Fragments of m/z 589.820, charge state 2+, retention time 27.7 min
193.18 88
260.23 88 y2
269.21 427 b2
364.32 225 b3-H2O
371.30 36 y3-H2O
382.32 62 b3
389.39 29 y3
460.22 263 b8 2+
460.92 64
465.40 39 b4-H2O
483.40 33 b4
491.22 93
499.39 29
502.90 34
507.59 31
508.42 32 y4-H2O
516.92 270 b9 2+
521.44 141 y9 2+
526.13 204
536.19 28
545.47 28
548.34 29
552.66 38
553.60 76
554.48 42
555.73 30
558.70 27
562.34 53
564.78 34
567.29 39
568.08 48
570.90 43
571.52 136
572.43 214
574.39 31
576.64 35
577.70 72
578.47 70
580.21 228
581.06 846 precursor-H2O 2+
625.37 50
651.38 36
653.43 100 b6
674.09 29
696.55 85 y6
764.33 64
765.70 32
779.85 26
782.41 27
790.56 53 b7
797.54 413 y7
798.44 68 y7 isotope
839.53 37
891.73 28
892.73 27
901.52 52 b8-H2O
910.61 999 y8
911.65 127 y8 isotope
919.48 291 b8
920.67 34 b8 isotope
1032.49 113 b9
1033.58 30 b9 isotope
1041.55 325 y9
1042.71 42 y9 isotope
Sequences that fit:
  HMLTAVHELK [99%]
From protein: Pentafunctional AROM polypeptide (ARO1, P08566); Position in protein: 455-464; Taxon: Saccharomyces cerevisiae; Neutral mass: 1177.625 Da; Residues the ladder does not order: A5-V6

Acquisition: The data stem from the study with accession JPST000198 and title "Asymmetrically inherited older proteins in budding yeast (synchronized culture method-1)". This one is from Saccharomyces cerevisiae. Sample details: material: mother cells; treatment: alpha-factor synchronization; time: one cell cycle after G1 release; fraction: fraction 15. Protein cleavage by trypsin. Measured on LTQ Orbitrap. Low-resolution MS/MS; allow 0.5 m/z on fragment masses.